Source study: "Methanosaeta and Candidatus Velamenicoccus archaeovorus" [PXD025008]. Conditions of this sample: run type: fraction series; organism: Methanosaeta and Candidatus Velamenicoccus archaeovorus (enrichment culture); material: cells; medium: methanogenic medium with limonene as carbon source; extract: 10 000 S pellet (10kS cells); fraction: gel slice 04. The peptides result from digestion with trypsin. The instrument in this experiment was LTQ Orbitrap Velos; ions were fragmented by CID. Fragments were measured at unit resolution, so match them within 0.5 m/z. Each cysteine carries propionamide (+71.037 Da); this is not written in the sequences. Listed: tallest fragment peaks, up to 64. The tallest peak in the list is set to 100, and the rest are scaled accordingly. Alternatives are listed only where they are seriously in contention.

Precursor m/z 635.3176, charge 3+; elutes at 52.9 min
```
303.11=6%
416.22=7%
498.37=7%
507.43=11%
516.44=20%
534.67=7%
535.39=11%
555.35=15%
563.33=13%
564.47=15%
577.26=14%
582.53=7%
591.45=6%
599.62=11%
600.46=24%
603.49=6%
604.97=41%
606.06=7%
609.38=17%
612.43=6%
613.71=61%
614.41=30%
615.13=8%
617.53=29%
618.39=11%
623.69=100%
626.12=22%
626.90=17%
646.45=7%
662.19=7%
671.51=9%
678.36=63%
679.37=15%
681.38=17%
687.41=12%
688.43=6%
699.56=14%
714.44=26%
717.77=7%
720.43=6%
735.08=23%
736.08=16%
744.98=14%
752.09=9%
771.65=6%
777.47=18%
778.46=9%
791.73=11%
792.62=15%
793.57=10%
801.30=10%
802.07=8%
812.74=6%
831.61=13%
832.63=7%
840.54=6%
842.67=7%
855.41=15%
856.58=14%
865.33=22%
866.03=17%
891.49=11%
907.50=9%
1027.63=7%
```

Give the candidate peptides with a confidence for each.
SHDIFSPAGTNVDFIQR (99%)

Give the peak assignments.
303.11 = y2; 416.22 = y3; 498.37 = b10-18^2+; 507.43 = b10^2+; 555.35 = b11-18^2+; 563.33 = y4; 564.47 = b11^2+; 604.97 = b12-18^2+; 609.38 = y11^2+; 613.71 = b12^2+; 671.51 = b13^2+; 678.36 = y5; 679.37 = y5 iso1; 687.41 = b6; 688.43 = b6 iso1; 744.98 = b14^2+; 777.47 = y6; 778.46 = y6 iso1; 792.62 = b15-18^2+; 801.30 = b15^2+; 840.54 = y15^2+; 855.41 = b8; 865.33 = b16^2+; 891.49 = y7

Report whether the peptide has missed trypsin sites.
No, none.

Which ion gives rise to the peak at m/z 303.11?
The m/z 303.11 peak is y2, meaning the last 2 residues (QR), charge 1+.

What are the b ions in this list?
b6, b8, b10, b11, b12, b13, b14, b15 and b16.